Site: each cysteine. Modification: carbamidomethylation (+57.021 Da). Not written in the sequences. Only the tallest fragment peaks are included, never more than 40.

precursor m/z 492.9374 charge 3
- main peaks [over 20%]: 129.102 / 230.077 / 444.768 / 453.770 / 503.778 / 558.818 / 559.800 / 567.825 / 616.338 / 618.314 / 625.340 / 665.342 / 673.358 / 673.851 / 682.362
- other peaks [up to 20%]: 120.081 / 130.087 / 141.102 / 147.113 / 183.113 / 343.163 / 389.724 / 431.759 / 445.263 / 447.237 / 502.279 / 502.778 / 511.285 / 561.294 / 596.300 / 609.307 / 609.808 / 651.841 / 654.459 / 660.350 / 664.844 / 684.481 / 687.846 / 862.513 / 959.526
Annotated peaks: 147.113 is y1, 183.113 is y3++, 453.770 is y8++, 511.285 is y9++, 567.825 is y10++, 625.340 is y11++, 682.362 is y12++, 343.163 is b3, 129.102 is y1-H2O, 130.087 is y1-NH3, 444.768 is y8-H2O++, 445.263 is y8-NH3++, 502.279 is y9-H2O++, 558.818 is y10-H2O++, 616.338 is y11-H2O++, 673.358 is y12-H2O++, 673.851 is y12-NH3++, 230.077 is int ND, 120.081 is Imm-F, 502.778 is y9-H2O++ isotope
Likeliest peptide: LNDLDTIDVIFAK
Match probability: 70%
Alternative assignments: LTRSHGFEAFLAK, 5%; anything else, 25%
The fragments do not clearly separate these candidates.
Precursor neutral mass: 1475.790 Da

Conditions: Enzymatic digestion was performed using trypsin. The data come from Q Exactive HF.